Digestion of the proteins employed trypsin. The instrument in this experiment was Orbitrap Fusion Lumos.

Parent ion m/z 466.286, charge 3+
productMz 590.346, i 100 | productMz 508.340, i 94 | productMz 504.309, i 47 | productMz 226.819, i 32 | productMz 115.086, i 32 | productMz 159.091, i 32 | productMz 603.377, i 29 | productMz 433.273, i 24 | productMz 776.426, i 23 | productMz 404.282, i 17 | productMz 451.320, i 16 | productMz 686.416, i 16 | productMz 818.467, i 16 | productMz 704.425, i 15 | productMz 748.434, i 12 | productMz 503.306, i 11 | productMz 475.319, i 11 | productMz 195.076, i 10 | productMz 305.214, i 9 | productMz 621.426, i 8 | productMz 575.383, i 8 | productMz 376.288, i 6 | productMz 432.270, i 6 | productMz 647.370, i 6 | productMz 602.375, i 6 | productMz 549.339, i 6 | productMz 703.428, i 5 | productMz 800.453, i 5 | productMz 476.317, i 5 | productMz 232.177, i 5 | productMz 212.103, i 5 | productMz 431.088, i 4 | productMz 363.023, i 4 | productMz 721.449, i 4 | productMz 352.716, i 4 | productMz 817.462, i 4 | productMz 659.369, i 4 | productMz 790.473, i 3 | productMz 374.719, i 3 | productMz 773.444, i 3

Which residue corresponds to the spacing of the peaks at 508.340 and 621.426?
For a gap of 113.086, the match is leucine or isoleucine (L/I), with residue mass 113.084.

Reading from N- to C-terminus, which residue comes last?
Lysine, symbol K.

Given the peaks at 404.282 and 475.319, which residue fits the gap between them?
A difference of 71.037 is observed; it matches alanine (A), residue mass 71.037.

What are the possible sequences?
[+304.2071]-VADWLGK[+304.2071] - 99%

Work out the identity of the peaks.
590.35 → b3
508.34 → y2
159.09 → W immonium
776.43 → b4
404.28 → b1
451.32 → y1
748.43 → a4
475.32 → b2
305.21 → intact tag
621.43 → y3
376.29 → a1
790.47 → y4-NH3

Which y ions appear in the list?
y1, y2 and y3.

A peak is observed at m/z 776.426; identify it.
m/z 776.426: b4, the first 4 residues (VADW), charge 1+.

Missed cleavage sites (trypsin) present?
Count: 0.